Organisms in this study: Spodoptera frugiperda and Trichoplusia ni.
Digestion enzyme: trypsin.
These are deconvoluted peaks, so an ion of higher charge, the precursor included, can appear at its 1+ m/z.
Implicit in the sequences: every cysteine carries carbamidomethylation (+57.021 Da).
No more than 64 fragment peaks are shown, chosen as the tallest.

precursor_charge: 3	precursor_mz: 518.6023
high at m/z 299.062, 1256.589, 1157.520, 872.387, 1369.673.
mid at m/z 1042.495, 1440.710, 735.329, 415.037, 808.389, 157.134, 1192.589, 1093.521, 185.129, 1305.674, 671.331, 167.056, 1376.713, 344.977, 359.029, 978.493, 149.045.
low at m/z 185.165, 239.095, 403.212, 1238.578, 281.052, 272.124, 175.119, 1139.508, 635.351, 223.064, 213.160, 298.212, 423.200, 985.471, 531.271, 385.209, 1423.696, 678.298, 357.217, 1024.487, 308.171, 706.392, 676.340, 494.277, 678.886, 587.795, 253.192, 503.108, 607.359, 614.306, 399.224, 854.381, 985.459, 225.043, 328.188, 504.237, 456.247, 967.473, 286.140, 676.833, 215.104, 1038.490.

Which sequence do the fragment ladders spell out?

Precursor at m/z 518.6023 and 3+, hence neutral mass 1552.785 Da.

y series read C-terminus first; origin at water plus a proton (19.018):
y1 175.119: +156.101 = R
y3 403.212: +228.093 = perhaps D + L/I, or E + V, or M + P, or N + N (order unknown)
y4 531.271: +128.059 = Q
y6 735.329: +204.058 = perhaps G + M(+15.99) (order unknown)
y7 872.387: +137.058 = H
y8 985.471: +113.084 = L/I
y9 1042.495: +57.024 = G
y10 1157.520: +115.025 = D
y11 1256.589: +99.069 = V
y12 1369.673: +113.084 = L/I
y13 1440.710: +71.037 = A
What is left from the last y ion to MH+: 113.08 = L/I

The b-ion series, read from the N-terminus, with a start of 1.007 (one proton):
b2 185.129: +184.122 = perhaps A + L/I (order unknown)
b3 298.212: +113.083 = L/I

These singly charged ions give only part of the sequence: LALVDGLH{204.058}Q{228.093}R. L stands for leucine or isoleucine, which have the same mass.

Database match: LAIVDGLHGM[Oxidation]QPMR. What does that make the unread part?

204.058 Da is GM[Oxidation], whose residues add up to 204.057.
228.093 Da is PM, whose residues add up to 228.093.
The whole peptide comes to 1552.785 Da, against 1552.785 measured.

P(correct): 0.99
Fragment matches: 157.134 is a2, 175.119 is y1, 185.129 is b2, 185.165 is internal IV-CO, 213.160 is internal IV, 215.104 is internal VD, 272.124 is internal VDG, 286.140 is internal DGL, 298.212 is b3, 308.171 is internal GLH, 328.188 is internal IVD, 385.209 is internal IVDG, 399.224 is internal AIVD, 403.212 is y3, 423.200 is internal DGLH, 531.271 is y4, 614.306 is y5-CH4SO, 671.331 is y6-CH4SO, 676.340 is y12-H2O++, 676.833 is y12-NH3++, 735.329 is y6, 808.389 is y7-CH4SO, 872.387 is y7, 978.493 is y9-CH4SO, 985.471 is y8, 1042.495 is y9, 1093.521 is y10-CH4SO, 1139.508 is y10-H2O, 1157.520 is y10, 1192.589 is y11-CH4SO, 1238.578 is y11-H2O, 1256.589 is y11, 1305.674 is y12-CH4SO, 1369.673 is y12, 1376.713 is y13-CH4SO, 1423.696 is y13-NH3, 1440.710 is y13